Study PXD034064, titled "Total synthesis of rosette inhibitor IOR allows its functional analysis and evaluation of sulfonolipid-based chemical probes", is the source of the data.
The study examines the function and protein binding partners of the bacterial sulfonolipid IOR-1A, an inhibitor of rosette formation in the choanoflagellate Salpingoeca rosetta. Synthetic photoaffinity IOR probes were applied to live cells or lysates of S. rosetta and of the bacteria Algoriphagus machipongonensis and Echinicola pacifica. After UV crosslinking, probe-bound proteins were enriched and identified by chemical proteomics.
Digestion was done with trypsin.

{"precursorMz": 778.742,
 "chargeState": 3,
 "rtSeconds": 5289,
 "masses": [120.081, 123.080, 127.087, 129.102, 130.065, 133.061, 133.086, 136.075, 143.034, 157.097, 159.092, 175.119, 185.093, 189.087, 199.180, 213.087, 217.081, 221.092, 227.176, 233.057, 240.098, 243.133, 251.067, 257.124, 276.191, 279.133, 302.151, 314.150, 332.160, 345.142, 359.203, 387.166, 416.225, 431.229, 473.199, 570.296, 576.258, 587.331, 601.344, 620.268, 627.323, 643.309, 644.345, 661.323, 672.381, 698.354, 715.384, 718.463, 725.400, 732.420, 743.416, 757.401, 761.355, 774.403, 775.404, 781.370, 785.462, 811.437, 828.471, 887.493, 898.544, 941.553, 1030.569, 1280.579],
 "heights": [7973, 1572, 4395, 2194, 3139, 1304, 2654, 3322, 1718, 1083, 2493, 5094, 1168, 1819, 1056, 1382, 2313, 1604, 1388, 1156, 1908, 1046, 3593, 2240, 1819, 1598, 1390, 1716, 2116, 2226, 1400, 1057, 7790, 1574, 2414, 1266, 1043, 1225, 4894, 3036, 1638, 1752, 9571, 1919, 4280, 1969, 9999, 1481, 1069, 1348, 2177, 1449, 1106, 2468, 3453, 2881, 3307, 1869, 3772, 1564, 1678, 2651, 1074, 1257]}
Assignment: SEQQFPSFVTELLLAGK[Carbamyl]GPSR
Match probability: 90%
Formula: C104H164N28O33; Share of listed intensity explained: 53%; Protein match: AMP deaminase (PTSG_05863, F2UD04); Position in protein: 210-230; Precursor neutral mass: 2333.204 Da
Peak assignments: y1 (175.119) | y3 (359.203) | y4 (416.225) | y5 (587.331) | y6 (644.345) | y7 (715.384) | y8 (828.471) | y9 (941.553) | b2 (217.081) | b3 (345.142) | b4 (473.199) | b5 (620.268) | b11 (1280.579) | y5-NH3 (570.296) | y6-NH3 (627.323) | y7-NH3 (698.354) | y8-NH3 (811.437) | a2 (189.087) | internal PS-CO (157.097) | internal PS (185.093) | internal LL-CO (199.180) | internal LL (227.176) | internal EL (243.133) | internal QQ (257.124) | internal FPS-H2O (314.150) | internal FPS (332.160) | internal PSFV (431.229) | internal PSFVTE (661.323) | imm. F (120.081)